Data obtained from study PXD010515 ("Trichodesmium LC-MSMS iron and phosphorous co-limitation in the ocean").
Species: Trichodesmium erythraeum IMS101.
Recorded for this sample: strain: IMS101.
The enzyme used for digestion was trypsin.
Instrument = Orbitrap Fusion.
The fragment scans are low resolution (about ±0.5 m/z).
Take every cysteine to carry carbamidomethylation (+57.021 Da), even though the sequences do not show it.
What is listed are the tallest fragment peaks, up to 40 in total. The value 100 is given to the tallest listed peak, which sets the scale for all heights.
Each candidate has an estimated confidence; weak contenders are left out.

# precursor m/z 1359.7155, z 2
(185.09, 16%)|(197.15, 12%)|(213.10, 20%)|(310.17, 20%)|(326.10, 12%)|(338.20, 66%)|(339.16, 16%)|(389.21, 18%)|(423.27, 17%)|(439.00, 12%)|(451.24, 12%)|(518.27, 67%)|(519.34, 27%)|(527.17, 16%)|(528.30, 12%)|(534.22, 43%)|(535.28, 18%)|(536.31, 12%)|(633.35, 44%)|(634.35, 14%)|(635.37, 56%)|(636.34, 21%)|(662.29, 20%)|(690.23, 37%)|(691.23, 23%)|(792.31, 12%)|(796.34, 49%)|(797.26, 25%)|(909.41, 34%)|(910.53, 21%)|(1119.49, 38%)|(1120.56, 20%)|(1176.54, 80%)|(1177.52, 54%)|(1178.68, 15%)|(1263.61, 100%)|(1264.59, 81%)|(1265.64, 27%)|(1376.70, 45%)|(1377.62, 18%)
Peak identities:
m/z 389.21: y3
m/z 518.27: y4
m/z 633.35: y5
m/z 796.34: y6
m/z 909.41: y7
m/z 1119.49: y9
m/z 1176.54: y10
m/z 1263.61: y11
m/z 1376.70: y12
m/z 338.20: b3
m/z 451.24: b4
m/z 534.22: b5-18
m/z 635.37: b6-18
m/z 197.15: a2
m/z 310.17: a3
m/z 423.27: a4
m/z 519.34: y4 iso1
m/z 634.35: y5 iso1
m/z 797.26: y6 iso1
m/z 910.53: y7 iso1
m/z 1120.56: y9 iso1
m/z 1177.52: y10 iso1
m/z 1264.59: y11 iso1
m/z 1377.62: y12 iso1
Best candidate: (-17.03)-QLILTTPDLSNYISGPILYDETIR
Match probability: 0.90
Competing matches: n/a
Theoretical neutral mass: 2717.4164 Da
Error: +0.0 ppm
Share of listed intensity explained: 77%
Source protein: Probable fructose-bisphosphate aldolase class 1 (Tery_1687, Q114W6)